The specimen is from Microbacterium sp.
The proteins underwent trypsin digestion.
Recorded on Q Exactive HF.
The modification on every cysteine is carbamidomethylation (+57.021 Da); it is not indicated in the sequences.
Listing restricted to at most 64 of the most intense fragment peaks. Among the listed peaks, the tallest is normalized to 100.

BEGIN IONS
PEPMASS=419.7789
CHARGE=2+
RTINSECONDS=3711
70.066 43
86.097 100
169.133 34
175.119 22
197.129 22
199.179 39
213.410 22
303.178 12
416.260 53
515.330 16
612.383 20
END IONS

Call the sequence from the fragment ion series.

Neutral mass 837.543 Da (precursor m/z 419.7789, 2+).

Start at 19.018 (water plus a proton) and follow the y series from the C-terminus:
y1 175.119: +156.101 = R
y(n) 303.178: +128.059 = perhaps Q, or A + G (order unknown)
y(n) 416.260: +113.082 = L/I
y(n) 515.330: +99.070 = V
y(n) 612.383: +97.053 = P
The gap from the last y ion to the whole peptide (MH+) is 226.17, which corresponds to tentatively L/I + L/I

These steps get as far as <gap 226.17>PVL<gap 128.059>R, leaving the gaps open. Each L may be isoleucine.

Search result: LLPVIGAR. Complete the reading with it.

- LL: calculated 226.168, observed 226.17
- GA: calculated 128.059, observed 128.059
Total: 837.544 Da calculated, 837.543 Da from the precursor.

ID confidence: near certain
Identified fragments:
ion	m/z
y1	175.119
y3	303.178
y4	416.260
y5	515.330
y6	612.383
a2	199.179
int(PV-28)	169.133
int(PV)	197.129
immonium P	70.066
immonium L/I	86.097